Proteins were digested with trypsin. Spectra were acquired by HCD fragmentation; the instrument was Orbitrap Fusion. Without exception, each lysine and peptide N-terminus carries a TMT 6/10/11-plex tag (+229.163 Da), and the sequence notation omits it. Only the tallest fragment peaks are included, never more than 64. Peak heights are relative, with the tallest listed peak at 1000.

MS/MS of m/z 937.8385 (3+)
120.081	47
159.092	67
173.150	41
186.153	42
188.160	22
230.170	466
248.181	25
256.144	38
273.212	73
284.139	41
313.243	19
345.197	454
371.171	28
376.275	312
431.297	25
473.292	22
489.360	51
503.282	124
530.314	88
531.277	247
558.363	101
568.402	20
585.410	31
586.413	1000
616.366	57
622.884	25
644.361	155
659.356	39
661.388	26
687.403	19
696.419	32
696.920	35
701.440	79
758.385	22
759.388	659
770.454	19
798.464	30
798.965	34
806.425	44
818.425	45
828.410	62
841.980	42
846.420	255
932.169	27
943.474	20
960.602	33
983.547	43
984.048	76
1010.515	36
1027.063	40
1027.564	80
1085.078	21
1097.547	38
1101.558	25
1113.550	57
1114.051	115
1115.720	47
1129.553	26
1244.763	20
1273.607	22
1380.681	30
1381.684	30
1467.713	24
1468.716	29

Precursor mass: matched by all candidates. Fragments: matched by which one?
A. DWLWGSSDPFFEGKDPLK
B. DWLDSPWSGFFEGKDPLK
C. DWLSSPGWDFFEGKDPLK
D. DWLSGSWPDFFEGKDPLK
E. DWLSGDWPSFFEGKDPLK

B.

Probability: 99%
Marked peaks: 120.081 [imm(F)], 159.092 [imm(W)], 230.170 [whole tag], 256.144 [internal PW-CO], 284.139 [internal PW], 345.197 [b1], 371.171 [internal SPW], 376.275 [y1], 473.292 [internal KD], 489.360 [y2], 503.282 [a2], 530.314 [internal GKD], 531.277 [b2], 558.363 [y6^2], 568.402 [y3-H2O], 586.413 [y3], 616.366 [a3], 622.884 [y7^2], 644.361 [b3], 659.356 [internal EGKD], 696.419 [y8^2], 696.920 [y8^2 13C], 701.440 [y4], 759.388 [b4], 798.464 [y10^2], 798.965 [y10^2 13C], 818.425 [a5], 828.410 [b5-H2O], 841.980 [y11^2], 846.420 [b5], 932.169 [parent-NH3^3], 943.474 [b6], 983.547 [y13^2], 984.048 [y13^2 13C], 1027.063 [y14^2], 1027.564 [y14^2 13C], 1101.558 [a7], 1113.550 [b15^2], 1114.051 [b15^2 13C], 1115.720 [y6], 1129.553 [b7], 1244.763 [y7], 1273.607 [b9]